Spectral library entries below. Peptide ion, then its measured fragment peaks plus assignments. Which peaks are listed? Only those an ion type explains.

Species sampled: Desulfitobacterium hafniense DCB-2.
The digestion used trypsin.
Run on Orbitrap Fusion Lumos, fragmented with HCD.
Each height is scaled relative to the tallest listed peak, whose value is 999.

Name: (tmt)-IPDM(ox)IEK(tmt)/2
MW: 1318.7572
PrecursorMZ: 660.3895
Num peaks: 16
230.171 999 whole tag
315.261 460 a1+
343.256 400 b1+
360.124 37 int. PDM(ox)
376.278 172 y1+
505.321 152 y2+
527.342 45 a3+
555.337 129 b3+
618.406 80 y3+
628.390 344 precursor-CH4SO++
638.375 21 b4-CH4SO+
701.443 234 y4-CH4SO+
765.442 23 y4+
816.471 75 y5-CH4SO+
913.524 715 y6-CH4SO+
977.523 72 y6+
Reliability: 0.99

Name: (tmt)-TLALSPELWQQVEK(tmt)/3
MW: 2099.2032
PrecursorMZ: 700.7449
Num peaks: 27
159.092 981 Imm-W
199.108 106 int. PE-CO
227.103 330 int. PE
230.171 588 whole tag
303.224 140 a1+
314.136 89 int. SPE
315.146 94 int. WQ
331.219 475 b1+
376.277 575 y1+
416.309 147 a2+
444.304 541 b2+
487.310 146 y2-H2O+
505.320 871 y2+
515.341 602 b3+
604.389 625 y3+
628.425 666 b4+
687.462 99 a5+
697.446 297 b5-H2O+
715.422 112 y4-NH3+
715.457 999 b5+
732.447 369 y4+
843.480 192 y5-NH3+
860.506 171 y5+
913.558 157 a7+
941.553 884 b7+
1026.640 88 a8+
1054.636 415 b8+
Reliability: 0.99

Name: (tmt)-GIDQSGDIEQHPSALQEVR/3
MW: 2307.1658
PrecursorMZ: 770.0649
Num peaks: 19
110.072 999 Imm-H
158.093 68 y1-NH3+
175.120 361 y1+
230.171 321 whole tag
257.162 71 y2-NH3+
260.089 88 int. SGD
274.188 290 y2+
287.193 120 b1+
372.282 101 a2+
400.278 184 b2+
515.305 629 b3+
531.290 72 y4+
643.365 119 b4+
715.412 117 y6+
881.489 99 y8-H2O+
899.498 128 y8+
902.445 666 b7+
1015.527 105 b8+
1144.571 153 b9+
Reliability: 0.99

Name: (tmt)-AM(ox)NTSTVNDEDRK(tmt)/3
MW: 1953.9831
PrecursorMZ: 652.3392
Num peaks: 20
230.171 512 whole tag
266.693 311 y2++
273.213 123 a1+
301.208 147 b1+
324.207 87 y3++
376.277 136 y1+
388.728 214 y4++
532.379 75 y2+
603.322 67 y8++
631.004 999 precursor-CH4SO+++
646.839 100 y9++
647.336 111 y9++ isotope
754.384 107 y11++
787.415 69 b6-CH4SO+
851.417 53 b6+
874.450 48 y5-NH3+
988.493 64 y6-NH3+
1005.519 60 y6+
1115.554 99 b9-CH4SO+
1359.620 69 b11-CH4SO+
Reliability: 0.99

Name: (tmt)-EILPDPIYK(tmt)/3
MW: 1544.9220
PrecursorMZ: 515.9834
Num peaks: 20
136.077 56 Imm-Y
183.150 237 int. LP-CO
185.093 33 int. PD-CO
211.145 48 int. LP
213.088 158 int. PD
230.172 148 whole tag
310.142 18 int. PDP
331.220 56 a1+
359.216 274 b1+
375.245 26 y4++
376.279 296 y1+
444.306 93 a2+
472.301 475 b2+
539.343 999 y2+
557.391 57 a3+
585.385 612 b3+
652.428 143 y3+
749.482 97 y4+
797.467 596 b5+
894.521 11 b6+
Reliability: 0.99

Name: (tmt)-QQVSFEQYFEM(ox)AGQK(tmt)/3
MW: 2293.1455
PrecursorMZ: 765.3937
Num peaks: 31
120.081 717 Imm-F
136.076 800 Imm-Y
230.171 516 whole tag
240.099 167 int. EQ-H2O
249.124 112 int. FE-CO
258.109 110 int. EQ
277.119 286 int. FE
358.230 256 b1+
376.277 671 y1+
458.295 94 a2+
486.290 626 b2+
504.337 290 y2+
557.363 175 a3+
561.358 968 y3+
585.358 702 b3+
632.396 665 y4+
654.380 368 b4-H2O+
672.391 759 b4+
715.433 357 y5-CH4SO+
779.432 114 y5+
791.465 165 a5+
801.448 153 b5-H2O+
819.460 603 b5+
844.476 307 y6-CH4SO+
908.475 93 y6+
920.508 144 a6+
948.502 777 b6+
991.545 204 y7-CH4SO+
1048.566 183 a7+
1076.561 999 b7+
1239.625 247 b8+
Reliability: 0.99